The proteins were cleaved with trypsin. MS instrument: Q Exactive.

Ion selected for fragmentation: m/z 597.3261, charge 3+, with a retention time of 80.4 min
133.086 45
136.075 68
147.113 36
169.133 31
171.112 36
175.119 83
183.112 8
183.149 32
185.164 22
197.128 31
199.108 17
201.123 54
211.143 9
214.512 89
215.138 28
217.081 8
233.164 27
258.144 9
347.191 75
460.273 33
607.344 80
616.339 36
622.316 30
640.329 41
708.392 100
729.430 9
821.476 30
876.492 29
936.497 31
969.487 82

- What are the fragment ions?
  * 147.113 = y1
* 347.191 = y3
* 460.273 = y4
* 607.344 = y5
* 708.392 = y6
* 821.476 = y7
* 936.497 = y8
* 197.128 = b2
* 640.329 = b7
* 969.487 = b10
* 258.144 = y2-H2O
* 622.316 = b7-H2O
* 169.133 = a2
* 171.112 = int PT-CO
* 183.112 = int SL-H2O
* 199.108 = int PT
* 201.123 = int SL
* 215.138 = int LT
* 217.081 = int TD

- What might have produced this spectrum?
  VPTPTGSLTDLTFIAEK (99%)